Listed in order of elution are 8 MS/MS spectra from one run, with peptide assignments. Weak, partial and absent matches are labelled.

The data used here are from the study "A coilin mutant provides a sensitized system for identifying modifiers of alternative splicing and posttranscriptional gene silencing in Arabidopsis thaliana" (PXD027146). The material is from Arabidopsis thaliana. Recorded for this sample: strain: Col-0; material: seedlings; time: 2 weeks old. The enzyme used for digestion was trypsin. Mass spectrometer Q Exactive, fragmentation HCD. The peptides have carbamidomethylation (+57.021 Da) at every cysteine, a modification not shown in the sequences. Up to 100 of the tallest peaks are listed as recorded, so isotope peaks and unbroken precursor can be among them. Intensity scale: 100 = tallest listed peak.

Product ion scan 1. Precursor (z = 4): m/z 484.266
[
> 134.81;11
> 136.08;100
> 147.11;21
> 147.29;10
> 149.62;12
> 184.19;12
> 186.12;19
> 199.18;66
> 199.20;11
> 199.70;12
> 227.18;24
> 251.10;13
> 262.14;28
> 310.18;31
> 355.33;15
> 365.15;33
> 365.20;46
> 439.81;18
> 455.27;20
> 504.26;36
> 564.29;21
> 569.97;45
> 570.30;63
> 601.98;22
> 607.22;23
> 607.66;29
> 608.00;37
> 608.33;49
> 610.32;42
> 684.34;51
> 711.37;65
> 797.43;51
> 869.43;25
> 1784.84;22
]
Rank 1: LLLRGQNDQGKTATQYK (prob. 90%)
Bond coverage: 7 of 16 | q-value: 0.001 | Observed mass: 1933.035 Da | Order not shown by the fragments: L3-N7, D8-K11, A13-Q15
Interpreted peaks:
136.08  imm. Y
147.11  y1
186.12  int GK
199.18  a2
227.18  b2
310.18  y2
455.27  int LRGQ
504.26  y9-NH3(2+)
569.97  y15(3+)
570.30  y10(2+)
607.66  y16(3+)
608.00  y16(3+) isotope
608.33  y16(3+) 2nd isotope
610.32  y5
711.37  y6

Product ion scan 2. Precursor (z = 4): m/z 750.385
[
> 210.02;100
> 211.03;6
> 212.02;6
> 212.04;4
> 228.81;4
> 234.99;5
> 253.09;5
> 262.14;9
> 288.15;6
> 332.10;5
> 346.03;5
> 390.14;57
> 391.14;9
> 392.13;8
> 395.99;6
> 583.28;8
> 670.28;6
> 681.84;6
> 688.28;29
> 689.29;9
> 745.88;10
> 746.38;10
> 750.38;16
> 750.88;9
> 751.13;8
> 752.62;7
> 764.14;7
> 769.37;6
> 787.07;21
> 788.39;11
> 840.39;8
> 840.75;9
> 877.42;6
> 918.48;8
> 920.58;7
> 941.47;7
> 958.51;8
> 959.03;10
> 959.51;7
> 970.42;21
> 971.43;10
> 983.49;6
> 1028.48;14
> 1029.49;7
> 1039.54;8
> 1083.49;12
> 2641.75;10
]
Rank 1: SREEGEPGQIVKIEAPIHSSNVMLYSK (prob. 60%)
Observed mass: 2997.511 Da
Interpreted peaks:
583.28  y10(2+)
670.28  b6-H2O
688.28  b6
689.29  b6 isotope
745.88  prec-H2O(4+)
750.38  prec(4+)
788.39  y14(2+)
941.47  y8
958.51  y17(2+)
970.42  b9
971.43  b9 isotope
1028.48  y9
1029.49  y9 isotope
1083.49  b10

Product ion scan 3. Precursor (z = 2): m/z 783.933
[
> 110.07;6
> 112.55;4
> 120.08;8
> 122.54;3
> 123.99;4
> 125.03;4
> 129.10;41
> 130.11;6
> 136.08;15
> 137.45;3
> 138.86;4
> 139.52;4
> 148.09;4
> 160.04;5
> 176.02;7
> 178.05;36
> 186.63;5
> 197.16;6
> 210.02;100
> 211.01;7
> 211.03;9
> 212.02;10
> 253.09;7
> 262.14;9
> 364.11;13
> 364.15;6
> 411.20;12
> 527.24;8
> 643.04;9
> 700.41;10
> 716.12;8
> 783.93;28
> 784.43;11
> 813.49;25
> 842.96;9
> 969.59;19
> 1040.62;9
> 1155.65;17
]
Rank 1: [Gln->pyro-Glu]-QATKDAGVIAGLNVAR (prob. 90%)
Bond coverage: 5 of 15 | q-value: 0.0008 | Observed mass: 1565.851 Da | Order not shown by the fragments: Q1-K4, G7-V8, A10-R16
Interpreted peaks:
527.24  b5
700.41  y7
783.93  prec(2+)
784.43  prec(2+) isotope
813.49  y8
969.59  y10
1040.62  y11
1155.65  y12

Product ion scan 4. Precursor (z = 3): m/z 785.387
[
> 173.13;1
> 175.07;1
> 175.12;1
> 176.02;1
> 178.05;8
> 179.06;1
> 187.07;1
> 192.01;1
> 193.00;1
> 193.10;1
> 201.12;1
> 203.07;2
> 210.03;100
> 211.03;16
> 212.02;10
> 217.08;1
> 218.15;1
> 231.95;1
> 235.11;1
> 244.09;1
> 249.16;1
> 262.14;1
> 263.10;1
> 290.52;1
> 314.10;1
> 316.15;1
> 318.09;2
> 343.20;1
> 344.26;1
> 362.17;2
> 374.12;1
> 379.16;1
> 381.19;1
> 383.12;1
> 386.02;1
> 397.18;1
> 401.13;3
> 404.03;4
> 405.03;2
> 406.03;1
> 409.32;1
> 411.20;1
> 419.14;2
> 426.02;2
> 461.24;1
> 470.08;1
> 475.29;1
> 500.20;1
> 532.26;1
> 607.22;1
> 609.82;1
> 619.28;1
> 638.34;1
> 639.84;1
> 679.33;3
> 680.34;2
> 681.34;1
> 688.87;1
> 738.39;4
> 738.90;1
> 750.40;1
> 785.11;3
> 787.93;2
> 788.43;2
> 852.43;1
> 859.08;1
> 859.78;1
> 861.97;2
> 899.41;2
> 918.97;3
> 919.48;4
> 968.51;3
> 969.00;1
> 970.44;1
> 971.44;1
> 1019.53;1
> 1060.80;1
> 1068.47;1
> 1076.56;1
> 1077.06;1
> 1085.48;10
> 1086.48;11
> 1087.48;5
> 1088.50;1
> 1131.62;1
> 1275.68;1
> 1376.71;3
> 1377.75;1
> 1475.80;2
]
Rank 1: SDDTVDFVVTGSWGDKAVKEAK (prob. 90%)
Bond coverage: 12 of 21 | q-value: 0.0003 | Observed mass: 2353.139 Da | Order not shown by the fragments: S1-D2, D6-F7, W13-V18, K19-E20, A21-K22
Interpreted peaks:
175.07  a2
201.12  y2-NH3
203.07  b2
218.15  y2
318.09  b3
401.13  b4-H2O
419.14  b4
475.29  y4
500.20  b5-H2O
609.82  y11(2+)
638.34  y12(2+)
688.87  y13(2+)
738.39  y14(2+)
738.90  y14(2+) isotope
787.93  y15(2+)
788.43  y15(2+) isotope
918.97  y17(2+)
919.48  y17(2+) isotope
968.51  y18(2+)
1076.56  y20(2+)
1077.06  y20(2+) isotope
1131.62  y10
1275.68  y12
1376.71  y13
1475.80  y14

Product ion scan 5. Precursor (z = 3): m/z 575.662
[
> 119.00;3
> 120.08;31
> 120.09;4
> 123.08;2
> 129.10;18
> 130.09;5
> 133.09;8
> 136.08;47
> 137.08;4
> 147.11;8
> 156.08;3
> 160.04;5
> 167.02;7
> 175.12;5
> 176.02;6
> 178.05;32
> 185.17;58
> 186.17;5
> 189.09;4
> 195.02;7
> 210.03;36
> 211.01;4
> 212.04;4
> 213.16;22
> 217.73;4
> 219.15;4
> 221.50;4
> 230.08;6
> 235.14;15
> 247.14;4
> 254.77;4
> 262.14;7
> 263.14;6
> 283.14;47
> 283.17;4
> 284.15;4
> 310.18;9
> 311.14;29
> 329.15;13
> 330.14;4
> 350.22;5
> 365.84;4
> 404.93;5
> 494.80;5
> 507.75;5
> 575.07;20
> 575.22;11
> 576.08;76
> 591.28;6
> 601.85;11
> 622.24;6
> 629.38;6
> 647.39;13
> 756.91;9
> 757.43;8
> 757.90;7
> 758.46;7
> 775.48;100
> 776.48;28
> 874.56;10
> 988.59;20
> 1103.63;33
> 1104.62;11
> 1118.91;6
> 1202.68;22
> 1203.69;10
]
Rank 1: IVFYVDNVPIRVYK (prob. 99%)
Bond coverage: 8 of 13 | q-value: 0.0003 | Observed mass: 1723.964 Da | Order not shown by the fragments: I1-V2, F3-Y4, P9-V12
Interpreted peaks:
120.08  imm. F
129.10  y1-H2O
130.09  y1-NH3
136.08  imm. Y
137.08  imm. Y isotope
147.11  y1
185.17  a2
186.17  a2 isotope
213.16  b2
219.15  int VF-CO
230.08  int DN
235.14  int YV-CO
247.14  int VF
263.14  int YV
283.14  int FY-CO
284.15  int FY-CO isotope
310.18  y2
311.14  int FY
329.15  int VDN
494.80  y8(2+)
601.85  y10(2+)
629.38  int PIRVY
756.91  y12(2+)
758.46  y6-NH3
775.48  y6
776.48  y6 isotope
874.56  y7
988.59  y8
1103.63  y9
1202.68  y10
1203.69  y10 isotope

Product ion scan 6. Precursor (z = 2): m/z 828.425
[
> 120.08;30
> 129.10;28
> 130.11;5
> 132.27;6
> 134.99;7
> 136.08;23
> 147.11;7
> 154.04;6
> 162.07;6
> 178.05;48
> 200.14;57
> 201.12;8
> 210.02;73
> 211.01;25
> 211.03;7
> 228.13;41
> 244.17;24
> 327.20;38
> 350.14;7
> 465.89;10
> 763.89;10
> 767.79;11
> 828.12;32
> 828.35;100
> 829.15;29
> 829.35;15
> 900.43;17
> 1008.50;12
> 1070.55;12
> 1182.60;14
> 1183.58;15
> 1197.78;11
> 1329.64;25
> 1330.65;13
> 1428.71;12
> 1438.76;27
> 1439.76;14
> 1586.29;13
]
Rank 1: NLVFSSSATVYGWPK (prob. 90%)
Bond coverage: 5 of 14 | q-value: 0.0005 | Observed mass: 1654.835 Da | Order not shown by the fragments: N1-L2, F4-S6, S7-W13
Interpreted peaks:
120.08  imm. F
129.10  y1-H2O
130.11  y1-H2O isotope
136.08  imm. Y
147.11  y1
200.14  a2
201.12  int TV
228.13  b2
244.17  y2
327.20  b3
1008.50  y9
1329.64  y12
1330.65  y12 isotope
1428.71  y13

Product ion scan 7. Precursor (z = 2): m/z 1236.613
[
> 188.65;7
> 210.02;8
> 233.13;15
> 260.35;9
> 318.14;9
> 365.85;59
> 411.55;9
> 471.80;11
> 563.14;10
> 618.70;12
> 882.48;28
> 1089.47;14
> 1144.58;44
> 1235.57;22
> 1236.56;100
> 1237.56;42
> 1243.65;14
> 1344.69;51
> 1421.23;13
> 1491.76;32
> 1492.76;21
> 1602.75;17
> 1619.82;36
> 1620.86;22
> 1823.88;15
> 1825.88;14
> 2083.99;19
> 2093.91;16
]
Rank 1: ISTSPYGFQFTVFDFYNAVLR (prob. 90%)
Bond coverage: 8 of 20 | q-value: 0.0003 | Observed mass: 2471.211 Da | Order not shown by the fragments: I1-S4, P5-Y6, G7-F8, F13-D14, F15-R21
Interpreted peaks:
318.14  int PYG
882.48  y7
1144.58  y9
1243.65  y10
1344.69  y11
1491.76  y12
1492.76  y12 isotope
1619.82  y13
1823.88  y15
2083.99  y17

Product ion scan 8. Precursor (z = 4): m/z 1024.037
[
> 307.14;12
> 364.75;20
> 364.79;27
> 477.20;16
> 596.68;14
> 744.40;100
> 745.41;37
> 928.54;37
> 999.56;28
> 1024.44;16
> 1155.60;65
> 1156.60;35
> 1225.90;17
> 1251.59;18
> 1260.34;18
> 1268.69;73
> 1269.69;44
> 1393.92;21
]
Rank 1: AESDLRQLLEIPSEYSVLFLQGGATTQFAALPLNLCK (prob. 60%)
Observed mass: 4092.119 Da
Interpreted peaks:
307.14  y2
477.20  int PSEY
744.40  y6
745.41  y6 isotope
928.54  y8
999.56  y9
1155.60  b10
1156.60  b10 isotope
1268.69  b11
1269.69  b11 isotope